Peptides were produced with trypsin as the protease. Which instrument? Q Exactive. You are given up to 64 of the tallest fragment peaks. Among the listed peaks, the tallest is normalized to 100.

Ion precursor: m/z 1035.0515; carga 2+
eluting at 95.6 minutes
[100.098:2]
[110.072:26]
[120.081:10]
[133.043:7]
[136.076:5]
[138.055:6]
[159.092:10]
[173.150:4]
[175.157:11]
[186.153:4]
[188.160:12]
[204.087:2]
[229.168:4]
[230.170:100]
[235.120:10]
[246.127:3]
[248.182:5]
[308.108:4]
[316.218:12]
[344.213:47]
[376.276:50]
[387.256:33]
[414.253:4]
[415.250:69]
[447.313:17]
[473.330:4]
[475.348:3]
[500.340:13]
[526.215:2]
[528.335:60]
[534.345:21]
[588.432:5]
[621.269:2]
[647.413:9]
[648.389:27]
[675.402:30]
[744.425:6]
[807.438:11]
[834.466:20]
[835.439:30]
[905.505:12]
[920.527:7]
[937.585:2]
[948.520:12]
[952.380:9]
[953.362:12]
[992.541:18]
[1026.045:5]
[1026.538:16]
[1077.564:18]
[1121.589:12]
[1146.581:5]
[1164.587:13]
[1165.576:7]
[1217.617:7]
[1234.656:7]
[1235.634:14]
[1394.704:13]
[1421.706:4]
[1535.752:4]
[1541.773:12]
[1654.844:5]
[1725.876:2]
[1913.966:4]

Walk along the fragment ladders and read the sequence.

Neutral mass 2068.088 Da (precursor m/z 1035.0515, 2+).

y series, read from the C-terminus, beginning at water plus a proton (19.018):
y1 376.276: +357.258 = K(+229.16)
y2 447.313: +71.037 = A
y3 534.345: +87.032 = S
y4 648.389: +114.044 = N
y5 834.466: +186.077 = W
y6 905.505: +71.039 = A
y7 992.541: +87.036 = S
y8 1121.589: +129.048 = E
y9 1234.656: +113.067 = L/I
y10 1394.704: +160.048 = C(+57.02)
y11 1541.773: +147.069 = F
y12 1654.844: +113.071 = L/I
y13 1725.876: +71.032 = A
Delta mass, final y ion to intact peptide (MH+): 343.22 = N with the terminal +229.16

From the N-terminus, the b series, with one proton (1.007) as its origin:
b1 344.213: +343.206 = N with the terminal +229.16
b2 415.250: +71.037 = A
b3 528.335: +113.085 = L/I
b4 675.402: +147.067 = F
b5 835.439: +160.037 = C(+57.02)
b6 948.520: +113.081 = L/I
b7 1077.564: +129.044 = E
b8 1164.587: +87.023 = S
b9 1235.634: +71.047 = A
b10 1421.706: +186.072 = W
b11 1535.752: +114.046 = N
Delta (MH+ - H2O - last b): 515.33 = a gap of unknown composition

The sequence assigned to this spectrum is (+229.16)-NALFC(+57.02)LESAWNSAK(+229.16), and its computed mass is 2068.082 Da. These steps cannot tell L from I.

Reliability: very high
Fragment annotation: 230.17 -> tag ion; 415.25 -> b2; 528.34 -> b3; 376.28 -> y1; 344.21 -> b1; 387.26 -> a2; 835.44 -> b5; 675.40 -> b4; 648.39 -> y4; 534.35 -> y3; 834.47 -> y5; 1077.56 -> b7; 992.54 -> y7; 447.31 -> y2; 1026.54 -> precursor-17^2+; 1235.63 -> b9; 1394.70 -> y10; 1164.59 -> b8; 500.34 -> a3; 316.22 -> a1; 905.51 -> y6; 1121.59 -> y8; 948.52 -> b6; 1541.77 -> y11; 807.44 -> a5; 159.09 -> imm(W); 120.08 -> imm(F); 647.41 -> a4; 1234.66 -> y9; 133.04 -> imm(C(cam)); 1217.62 -> b9-18; 920.53 -> a6; 1026.05 -> precursor-18^2+; 1146.58 -> b8-18; 1654.84 -> y12; 1421.71 -> b10; 1535.75 -> b11; 308.11 -> FC(+57.02) internal; 1725.88 -> y13